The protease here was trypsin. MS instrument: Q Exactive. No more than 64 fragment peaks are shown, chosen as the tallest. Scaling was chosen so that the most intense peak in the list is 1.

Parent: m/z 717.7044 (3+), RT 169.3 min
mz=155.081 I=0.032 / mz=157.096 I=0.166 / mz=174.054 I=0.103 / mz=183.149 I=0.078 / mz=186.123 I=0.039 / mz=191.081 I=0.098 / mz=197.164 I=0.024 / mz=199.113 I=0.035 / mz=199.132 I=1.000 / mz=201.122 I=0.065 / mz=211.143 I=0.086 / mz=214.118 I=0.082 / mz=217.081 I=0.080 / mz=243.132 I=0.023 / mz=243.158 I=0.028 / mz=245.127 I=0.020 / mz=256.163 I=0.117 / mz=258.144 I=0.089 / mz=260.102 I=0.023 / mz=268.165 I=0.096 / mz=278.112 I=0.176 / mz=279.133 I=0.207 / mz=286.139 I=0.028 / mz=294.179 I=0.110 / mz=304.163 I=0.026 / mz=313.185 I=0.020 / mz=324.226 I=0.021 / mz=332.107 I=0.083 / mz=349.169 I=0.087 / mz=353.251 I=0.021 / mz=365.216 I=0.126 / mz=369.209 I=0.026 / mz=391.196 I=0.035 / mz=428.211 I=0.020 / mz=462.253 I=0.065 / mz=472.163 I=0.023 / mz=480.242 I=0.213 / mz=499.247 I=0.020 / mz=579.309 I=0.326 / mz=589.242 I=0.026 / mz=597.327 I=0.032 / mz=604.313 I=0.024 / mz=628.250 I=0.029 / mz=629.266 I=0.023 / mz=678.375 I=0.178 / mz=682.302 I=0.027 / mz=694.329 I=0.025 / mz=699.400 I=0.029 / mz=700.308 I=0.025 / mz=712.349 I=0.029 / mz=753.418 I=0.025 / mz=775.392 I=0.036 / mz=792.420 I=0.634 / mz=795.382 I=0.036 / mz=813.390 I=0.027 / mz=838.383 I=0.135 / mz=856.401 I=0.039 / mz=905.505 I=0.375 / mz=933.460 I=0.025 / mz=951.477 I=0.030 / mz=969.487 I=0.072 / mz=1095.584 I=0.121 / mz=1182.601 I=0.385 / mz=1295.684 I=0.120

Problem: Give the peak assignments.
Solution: 294.179 y2; 365.216 y3; 480.242 y4; 579.309 y5; 678.375 y6; 792.420 y7; 905.505 y8; 1095.584 y9; 1182.601 y10; 1295.684 y11; 753.418 y13^2+; 157.096 b2; 258.144 b3; 589.242 b6; 856.401 b9; 969.487 b10; 775.392 y7-NH3; 628.250 b7-H2O; 838.383 b9-H2O; 951.477 b10-H2O; 155.081 GP internal; 183.149 PL-CO internal; 186.123 NV-CO internal; 201.122 VT internal; 211.143 PL internal; 214.118 NV internal; 217.081 TD internal; 260.102 SW(+3.99)-H2O internal; 268.165 GPL internal; 278.112 SW(+3.99) internal; 286.139 VDA internal; 304.163 W(+3.99)I internal; 313.185 NVV internal; 324.226 PLL internal; 332.107 TDD internal; 369.209 TGPL internal; 391.196 LSW(+3.99) internal; 428.211 NVVD internal

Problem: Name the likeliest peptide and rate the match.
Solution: GVTDDTGPLLSW(+3.99)INVVDAFK
Chance of being right: 0.90

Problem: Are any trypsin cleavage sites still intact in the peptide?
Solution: Zero missed sites.

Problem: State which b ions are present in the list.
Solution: b2, b3, b6, b9 and b10.

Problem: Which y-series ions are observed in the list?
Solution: y2, y3, y4, y5, y6, y7, y8, y9, y10, y11 and y13.

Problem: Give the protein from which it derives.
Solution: Cys-Gly metallodipeptidase DUG1 (DUG1, P43616), residues 134 to 153.